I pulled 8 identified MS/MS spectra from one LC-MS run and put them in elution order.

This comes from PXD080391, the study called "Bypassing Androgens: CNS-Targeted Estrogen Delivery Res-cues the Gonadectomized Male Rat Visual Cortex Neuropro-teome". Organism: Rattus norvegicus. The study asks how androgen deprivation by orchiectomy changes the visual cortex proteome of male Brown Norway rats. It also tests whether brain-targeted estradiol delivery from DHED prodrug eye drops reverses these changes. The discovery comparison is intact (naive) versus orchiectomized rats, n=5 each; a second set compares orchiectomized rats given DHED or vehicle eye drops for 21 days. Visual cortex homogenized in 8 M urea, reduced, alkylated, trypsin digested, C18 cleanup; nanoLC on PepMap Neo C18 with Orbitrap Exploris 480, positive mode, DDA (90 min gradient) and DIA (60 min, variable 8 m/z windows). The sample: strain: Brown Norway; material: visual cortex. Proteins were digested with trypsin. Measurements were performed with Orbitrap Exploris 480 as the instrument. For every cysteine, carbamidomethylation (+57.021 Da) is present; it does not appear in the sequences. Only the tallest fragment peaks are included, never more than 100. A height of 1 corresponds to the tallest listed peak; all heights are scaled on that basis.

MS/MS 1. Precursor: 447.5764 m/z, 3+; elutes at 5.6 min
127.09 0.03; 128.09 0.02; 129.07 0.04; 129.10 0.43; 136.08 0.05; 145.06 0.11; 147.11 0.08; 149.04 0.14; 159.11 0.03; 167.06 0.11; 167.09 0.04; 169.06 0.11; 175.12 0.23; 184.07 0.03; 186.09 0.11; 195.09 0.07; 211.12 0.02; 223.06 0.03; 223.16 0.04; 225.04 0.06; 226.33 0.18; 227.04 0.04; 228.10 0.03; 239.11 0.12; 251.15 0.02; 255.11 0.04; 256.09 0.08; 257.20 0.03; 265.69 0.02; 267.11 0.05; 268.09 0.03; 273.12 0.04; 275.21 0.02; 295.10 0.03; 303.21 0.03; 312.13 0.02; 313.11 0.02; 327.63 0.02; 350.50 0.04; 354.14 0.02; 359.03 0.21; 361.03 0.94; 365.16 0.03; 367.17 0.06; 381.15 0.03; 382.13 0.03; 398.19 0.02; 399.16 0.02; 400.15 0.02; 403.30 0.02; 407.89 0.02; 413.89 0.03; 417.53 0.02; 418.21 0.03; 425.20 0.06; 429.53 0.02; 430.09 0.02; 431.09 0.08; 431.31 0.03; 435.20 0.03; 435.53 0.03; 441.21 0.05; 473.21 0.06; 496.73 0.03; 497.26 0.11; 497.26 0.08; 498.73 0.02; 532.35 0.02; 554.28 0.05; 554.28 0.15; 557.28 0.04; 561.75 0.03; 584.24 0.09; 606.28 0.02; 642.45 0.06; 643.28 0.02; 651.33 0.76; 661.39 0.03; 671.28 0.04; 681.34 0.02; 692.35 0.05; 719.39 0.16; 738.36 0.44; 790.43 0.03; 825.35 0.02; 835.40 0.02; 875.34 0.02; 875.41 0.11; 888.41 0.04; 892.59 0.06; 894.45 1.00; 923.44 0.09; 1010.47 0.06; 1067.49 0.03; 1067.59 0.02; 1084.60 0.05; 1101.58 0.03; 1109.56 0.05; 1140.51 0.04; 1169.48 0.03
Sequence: THQALEEEKKK (prob. 0.90)
PTMs: none
Precursor mass error: -1.6 ppm
Interpreted peaks:
y1 147.11
y2 275.21
y3 403.30
y4 532.35
y5 661.39
y6 790.43
y10^3 413.89
b2 239.11
b3 367.17
y1-H2O 129.10
y2-H2O 257.20
y9-H2O 1084.60
a2 211.12

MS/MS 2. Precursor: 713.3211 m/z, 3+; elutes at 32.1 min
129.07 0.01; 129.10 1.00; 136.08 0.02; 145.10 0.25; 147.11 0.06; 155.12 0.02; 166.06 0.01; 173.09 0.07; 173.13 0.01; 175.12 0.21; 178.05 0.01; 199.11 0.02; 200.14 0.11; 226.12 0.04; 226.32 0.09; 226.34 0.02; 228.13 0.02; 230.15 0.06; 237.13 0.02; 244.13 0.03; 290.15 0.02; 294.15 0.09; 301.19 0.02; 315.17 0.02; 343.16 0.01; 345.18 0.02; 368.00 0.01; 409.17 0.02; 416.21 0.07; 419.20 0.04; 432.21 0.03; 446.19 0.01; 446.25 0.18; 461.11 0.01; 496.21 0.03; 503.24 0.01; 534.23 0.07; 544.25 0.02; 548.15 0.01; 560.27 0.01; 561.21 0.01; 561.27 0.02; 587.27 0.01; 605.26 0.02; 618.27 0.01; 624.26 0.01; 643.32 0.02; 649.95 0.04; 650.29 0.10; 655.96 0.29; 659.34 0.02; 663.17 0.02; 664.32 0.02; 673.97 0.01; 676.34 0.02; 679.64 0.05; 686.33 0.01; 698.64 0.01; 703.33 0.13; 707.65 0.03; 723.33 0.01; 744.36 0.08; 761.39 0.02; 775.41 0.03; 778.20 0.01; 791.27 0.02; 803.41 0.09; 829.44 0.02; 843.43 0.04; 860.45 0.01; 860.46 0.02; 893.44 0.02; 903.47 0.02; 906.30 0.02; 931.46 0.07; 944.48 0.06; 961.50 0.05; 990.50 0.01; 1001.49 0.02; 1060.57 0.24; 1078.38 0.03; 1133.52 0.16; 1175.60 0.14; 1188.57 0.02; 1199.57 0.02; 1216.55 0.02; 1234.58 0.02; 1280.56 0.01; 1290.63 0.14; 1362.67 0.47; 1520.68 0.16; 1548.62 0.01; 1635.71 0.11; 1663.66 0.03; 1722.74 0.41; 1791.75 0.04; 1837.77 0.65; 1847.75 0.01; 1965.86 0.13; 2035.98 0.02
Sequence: TAKDSDDDDDVTVTVDRDR (prob. 0.99)
PTMs: none
Precursor mass error: +0.4 ppm
Source protein: Syntaxin-1A (Stx1a, P32851)
Protein positions: 10-28
Interpreted peaks:
y1 175.12
y2 290.15
y3 446.25
y4 561.27
y6 761.39
y7 860.46
y8 961.50
y9 1060.57
y10 1175.60
y11 1290.63
y12^2 703.33
y13 1520.68
y14 1635.71
y15 1722.74
y16 1837.77
y17 1965.86
y17^3 655.96
y18^3 679.64
b2 173.09
b3 301.19
b4 416.21
b5 503.24
b6 618.27
b10 1078.38
y4-NH3 544.25
y5-NH3 643.32
y6-NH3 744.36
y7-NH3 843.43
y8-NH3 944.48
a2 145.10
parent-NH3^3 707.65
int AK 200.14
int KD 244.13
int AKD 315.17
int KDSD 446.19
int DDDD 461.11
Probable co-eluting peptide: RFDDAVVQSDM[+15.9949]K, 2+, precursor 713.84. Ions: y1 147.11, y2 294.15, y3 409.17, b3 419.20, y4 496.21, b4 534.23, b5 605.26, y5 624.26, y6 723.33, b7 803.41, y8 893.44, b8 931.46, b10 1133.52, b11 1280.56

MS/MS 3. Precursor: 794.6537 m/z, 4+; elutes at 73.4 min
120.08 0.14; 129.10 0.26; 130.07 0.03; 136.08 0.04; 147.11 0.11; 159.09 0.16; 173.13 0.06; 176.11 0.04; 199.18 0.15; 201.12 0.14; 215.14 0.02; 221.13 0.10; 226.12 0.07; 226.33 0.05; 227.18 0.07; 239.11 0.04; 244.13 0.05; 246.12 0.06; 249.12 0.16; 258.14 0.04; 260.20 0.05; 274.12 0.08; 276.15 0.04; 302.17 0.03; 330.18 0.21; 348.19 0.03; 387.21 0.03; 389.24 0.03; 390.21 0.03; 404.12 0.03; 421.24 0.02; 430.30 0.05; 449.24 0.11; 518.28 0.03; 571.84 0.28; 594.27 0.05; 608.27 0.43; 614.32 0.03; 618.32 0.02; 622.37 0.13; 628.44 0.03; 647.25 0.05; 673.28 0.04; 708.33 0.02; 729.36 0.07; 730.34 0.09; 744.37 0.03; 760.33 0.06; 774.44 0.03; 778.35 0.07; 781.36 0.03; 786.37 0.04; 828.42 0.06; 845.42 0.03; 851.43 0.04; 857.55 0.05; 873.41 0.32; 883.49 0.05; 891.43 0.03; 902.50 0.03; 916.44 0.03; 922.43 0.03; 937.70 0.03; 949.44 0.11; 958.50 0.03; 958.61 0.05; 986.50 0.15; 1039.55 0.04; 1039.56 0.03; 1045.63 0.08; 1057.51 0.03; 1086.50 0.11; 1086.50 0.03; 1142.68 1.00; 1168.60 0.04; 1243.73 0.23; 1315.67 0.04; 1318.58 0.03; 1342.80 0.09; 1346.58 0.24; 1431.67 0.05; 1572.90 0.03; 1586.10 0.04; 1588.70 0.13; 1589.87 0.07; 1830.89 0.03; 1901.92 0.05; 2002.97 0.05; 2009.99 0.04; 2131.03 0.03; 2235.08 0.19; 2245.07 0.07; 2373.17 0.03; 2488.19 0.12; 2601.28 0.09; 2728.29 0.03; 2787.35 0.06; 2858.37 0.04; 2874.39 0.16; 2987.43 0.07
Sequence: HTTIFEVLPQKADRDQYELLCLDNTR (prob. 0.90)
PTMs: only the fixed ones
Precursor mass error: +2.8 ppm
Interpreted peaks:
y3 390.21
y5 618.32
y6 778.35
y7 891.43
y18 2235.08
b2 239.11
b6 729.36
b7 828.42
imm. F 120.08
imm. Y 136.08

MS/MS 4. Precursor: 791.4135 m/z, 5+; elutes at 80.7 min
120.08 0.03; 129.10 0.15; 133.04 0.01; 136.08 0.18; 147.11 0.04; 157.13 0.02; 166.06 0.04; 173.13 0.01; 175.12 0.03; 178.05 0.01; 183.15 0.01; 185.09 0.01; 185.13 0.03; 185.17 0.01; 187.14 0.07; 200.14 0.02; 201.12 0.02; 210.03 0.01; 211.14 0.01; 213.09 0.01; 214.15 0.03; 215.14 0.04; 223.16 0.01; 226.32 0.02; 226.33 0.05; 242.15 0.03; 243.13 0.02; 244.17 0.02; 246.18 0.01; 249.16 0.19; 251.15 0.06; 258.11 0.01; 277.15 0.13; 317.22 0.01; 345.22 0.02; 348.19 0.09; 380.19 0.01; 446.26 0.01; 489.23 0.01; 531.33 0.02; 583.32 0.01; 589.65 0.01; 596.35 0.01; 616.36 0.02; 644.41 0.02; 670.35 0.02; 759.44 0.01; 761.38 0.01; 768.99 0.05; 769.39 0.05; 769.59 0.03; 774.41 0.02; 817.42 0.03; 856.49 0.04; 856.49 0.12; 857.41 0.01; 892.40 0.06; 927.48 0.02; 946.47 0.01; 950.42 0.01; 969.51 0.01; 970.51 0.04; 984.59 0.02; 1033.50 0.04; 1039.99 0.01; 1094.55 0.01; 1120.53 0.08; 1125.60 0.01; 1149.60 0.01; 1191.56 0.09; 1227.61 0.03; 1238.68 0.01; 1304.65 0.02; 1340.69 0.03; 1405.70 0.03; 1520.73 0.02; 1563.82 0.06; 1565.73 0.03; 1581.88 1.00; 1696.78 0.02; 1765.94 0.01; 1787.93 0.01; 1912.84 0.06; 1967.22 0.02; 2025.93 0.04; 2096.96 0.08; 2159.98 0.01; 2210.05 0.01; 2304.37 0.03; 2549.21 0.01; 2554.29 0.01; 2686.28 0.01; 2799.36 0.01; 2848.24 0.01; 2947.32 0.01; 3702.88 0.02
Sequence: IHEEEVRELQEQLAQQQVHVEMDVAKPDLTAALR (prob. 0.90)
PTMs: none
Precursor mass error: +5.0 ppm
Source protein: Glial fibrillary acidic protein (Gfap, P47819)
Protein positions: 201-234
Interpreted peaks:
y1 175.12
y5 531.33
y6 644.41
y7 759.44
y8 856.49
y9 984.59
y16 1765.94
y32 3702.88
b2 251.15
b3 380.19
b12 1520.73
b13^2 817.42
b18^2 1094.55
b23 2799.36
a2 223.16
Probable co-eluting peptide: YLALESMCTLASSEFSHEAVK, 3+, precursor 791.71. Ions: y1 147.11, y2 246.18, b2 277.15, y3 317.22, b3 348.19, y4 446.26, y5 583.32, y6 670.35, y8 946.47, y9 1033.50, y10 1120.53, y11 1191.56, y12 1304.65, y13 1405.70, y14 1565.73, y15 1696.78, y17 1912.84, y18 2025.93, y19 2096.96, y20 2210.05

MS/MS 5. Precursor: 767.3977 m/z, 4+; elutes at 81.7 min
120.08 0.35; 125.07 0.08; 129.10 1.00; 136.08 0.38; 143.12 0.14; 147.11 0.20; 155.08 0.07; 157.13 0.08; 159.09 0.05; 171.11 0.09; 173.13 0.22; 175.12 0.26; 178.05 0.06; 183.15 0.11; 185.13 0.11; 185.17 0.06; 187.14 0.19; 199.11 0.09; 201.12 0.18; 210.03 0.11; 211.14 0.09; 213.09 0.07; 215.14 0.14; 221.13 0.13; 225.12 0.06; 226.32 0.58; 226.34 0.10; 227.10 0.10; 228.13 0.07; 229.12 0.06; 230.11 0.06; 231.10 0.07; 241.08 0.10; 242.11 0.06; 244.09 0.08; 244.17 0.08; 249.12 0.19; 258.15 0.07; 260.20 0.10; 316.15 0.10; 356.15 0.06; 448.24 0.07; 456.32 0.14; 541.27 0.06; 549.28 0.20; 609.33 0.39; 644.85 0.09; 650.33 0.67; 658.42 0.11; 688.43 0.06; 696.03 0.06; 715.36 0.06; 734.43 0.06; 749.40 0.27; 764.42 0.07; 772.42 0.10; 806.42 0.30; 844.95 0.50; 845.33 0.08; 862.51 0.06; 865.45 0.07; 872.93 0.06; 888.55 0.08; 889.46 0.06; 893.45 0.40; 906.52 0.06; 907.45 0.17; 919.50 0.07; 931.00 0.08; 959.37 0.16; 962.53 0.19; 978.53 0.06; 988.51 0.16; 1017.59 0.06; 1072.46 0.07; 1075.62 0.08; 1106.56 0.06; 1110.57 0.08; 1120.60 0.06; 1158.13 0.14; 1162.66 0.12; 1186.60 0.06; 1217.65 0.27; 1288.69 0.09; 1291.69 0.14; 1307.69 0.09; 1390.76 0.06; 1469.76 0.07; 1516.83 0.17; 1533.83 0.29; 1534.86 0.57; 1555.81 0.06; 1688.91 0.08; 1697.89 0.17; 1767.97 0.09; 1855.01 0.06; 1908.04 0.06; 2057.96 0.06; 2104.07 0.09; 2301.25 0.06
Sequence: TLKLTTPTYGDLNHLVSATM[+15.9949]SGVTTCLR (prob. 0.90)
PTMs: oxidation on M20
Precursor mass error: +3.0 ppm
Interpreted peaks:
y1 175.12
y3 448.24
y4 549.28
y5 650.33
y6 749.40
y7 806.42
y8 893.45
b2 215.14
b4 456.32
b6 658.42
b14 1555.81
b16 1767.97
b17 1855.01
y16-H2O^2 872.93
b17-NH3^2 919.50
b18-H2O 1908.04
a2 187.14
int VSA 258.15
imm. Y 136.08

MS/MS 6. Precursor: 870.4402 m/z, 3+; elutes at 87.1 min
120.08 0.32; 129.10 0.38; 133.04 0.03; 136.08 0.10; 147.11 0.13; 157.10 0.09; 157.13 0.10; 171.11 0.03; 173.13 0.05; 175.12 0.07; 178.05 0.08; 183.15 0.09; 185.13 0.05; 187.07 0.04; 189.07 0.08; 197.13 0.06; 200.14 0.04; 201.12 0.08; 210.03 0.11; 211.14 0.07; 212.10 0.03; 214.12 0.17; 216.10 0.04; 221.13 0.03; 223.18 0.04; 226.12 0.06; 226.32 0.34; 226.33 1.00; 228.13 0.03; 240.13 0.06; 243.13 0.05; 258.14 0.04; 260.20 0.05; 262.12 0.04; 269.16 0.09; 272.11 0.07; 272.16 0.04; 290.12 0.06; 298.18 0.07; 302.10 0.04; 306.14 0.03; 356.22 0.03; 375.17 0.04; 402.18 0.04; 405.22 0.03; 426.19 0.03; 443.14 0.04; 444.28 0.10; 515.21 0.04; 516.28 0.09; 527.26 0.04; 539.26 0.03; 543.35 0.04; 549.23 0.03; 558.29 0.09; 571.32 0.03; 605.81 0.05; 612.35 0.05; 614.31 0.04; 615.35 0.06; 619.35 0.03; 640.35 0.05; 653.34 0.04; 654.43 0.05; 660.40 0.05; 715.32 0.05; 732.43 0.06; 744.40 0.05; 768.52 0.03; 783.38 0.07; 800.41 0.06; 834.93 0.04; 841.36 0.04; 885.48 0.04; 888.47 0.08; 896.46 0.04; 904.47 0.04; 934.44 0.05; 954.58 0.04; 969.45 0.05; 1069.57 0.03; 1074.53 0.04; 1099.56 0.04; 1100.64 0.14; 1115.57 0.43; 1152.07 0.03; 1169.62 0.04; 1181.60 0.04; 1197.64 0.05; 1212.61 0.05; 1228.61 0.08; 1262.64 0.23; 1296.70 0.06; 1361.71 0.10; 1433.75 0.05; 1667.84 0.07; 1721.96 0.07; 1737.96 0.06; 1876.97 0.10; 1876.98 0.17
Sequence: GVGMGMTVPISFAVFPNEDGSLQKK (prob. 0.90)
PTMs: none
Precursor mass error: -1.6 ppm
Source protein: Heme-binding protein 1 (Hebp1, A0A9K3Y6Z3)
Protein positions: 73-97
Interpreted peaks:
y1 147.11
y6 660.40
y8 904.47
y10 1115.57
y10^2 558.29
y11 1262.64
y12 1361.71
y17 1876.98
b2 157.10
b3 214.12
b5 402.18
b6-H2O 515.21
b8-H2O 715.32
a2 129.10
int GSL-H2O 240.13
int GSL 258.14
int GMT-H2O 272.11
int GMT 290.12
int TVP 298.18
int EDG 302.10
int SFA 306.14
int SFAV 405.22
int PISFA 516.28
int PISFAV 615.35
imm. F 120.08
Probable co-eluting peptide: VIHDNFGIVEGLM[+15.9949]TTVHAITATQK, 3+, precursor 871.12. Ions: y7 732.43, b7 783.38, b8 896.46, b11 1181.60

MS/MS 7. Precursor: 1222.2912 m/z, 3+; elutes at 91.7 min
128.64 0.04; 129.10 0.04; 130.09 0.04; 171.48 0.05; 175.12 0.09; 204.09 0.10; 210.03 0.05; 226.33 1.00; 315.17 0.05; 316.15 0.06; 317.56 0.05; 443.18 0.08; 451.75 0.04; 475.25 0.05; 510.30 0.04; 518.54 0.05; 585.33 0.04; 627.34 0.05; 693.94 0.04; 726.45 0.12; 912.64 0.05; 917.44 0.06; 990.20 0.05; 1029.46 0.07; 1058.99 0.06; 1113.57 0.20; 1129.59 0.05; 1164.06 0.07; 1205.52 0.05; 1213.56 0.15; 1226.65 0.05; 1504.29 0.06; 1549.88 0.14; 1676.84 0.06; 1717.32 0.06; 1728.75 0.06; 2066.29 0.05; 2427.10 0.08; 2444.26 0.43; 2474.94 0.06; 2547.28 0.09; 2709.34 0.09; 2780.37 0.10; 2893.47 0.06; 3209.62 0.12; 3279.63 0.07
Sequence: VSQAASDLLAYCEAHVREDPLIIPVPASENPFR (prob. 0.90)
PTMs: only the fixed ones
Precursor mass error: +4.4 ppm
Interpreted peaks:
y1 175.12
y8 917.44
y10 1113.57
y11 1226.65
y14 1549.88
y23 2709.34
y24 2780.37
y25 2893.47
y29 3279.63
b3 315.17
int SDL 316.15

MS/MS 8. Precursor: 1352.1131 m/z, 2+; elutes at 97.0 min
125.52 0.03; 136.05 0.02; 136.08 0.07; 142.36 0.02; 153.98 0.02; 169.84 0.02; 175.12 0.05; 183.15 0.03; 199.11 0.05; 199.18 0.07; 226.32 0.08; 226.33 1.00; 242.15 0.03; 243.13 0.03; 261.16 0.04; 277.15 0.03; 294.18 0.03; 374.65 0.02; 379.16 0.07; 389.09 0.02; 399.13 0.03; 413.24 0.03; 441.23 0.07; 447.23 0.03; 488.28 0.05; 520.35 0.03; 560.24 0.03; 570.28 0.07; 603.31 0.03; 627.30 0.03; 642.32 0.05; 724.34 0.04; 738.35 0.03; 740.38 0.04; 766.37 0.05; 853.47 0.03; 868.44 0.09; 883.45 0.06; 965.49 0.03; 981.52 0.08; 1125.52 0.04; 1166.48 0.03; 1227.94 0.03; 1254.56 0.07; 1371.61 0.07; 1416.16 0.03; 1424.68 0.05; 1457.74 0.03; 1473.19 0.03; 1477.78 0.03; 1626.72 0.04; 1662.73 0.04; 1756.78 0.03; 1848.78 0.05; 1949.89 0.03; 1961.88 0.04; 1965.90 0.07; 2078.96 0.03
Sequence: YTNLSYIGEGAYGMVCSAYDNLNK (prob. 0.90)
PTMs: only the fixed ones
Precursor mass error: +4.6 ppm
Source protein: Mitogen-activated protein kinase 1 (Mapk1, P63086)
Protein positions: 23-46
Interpreted peaks:
y2 261.16
y4 488.28
y5 603.31
y6 766.37
y12 1371.61
y15 1662.73
y17 1848.78
y18 1961.88
b3 379.16
b6-H2O 724.34
imm. Y 136.08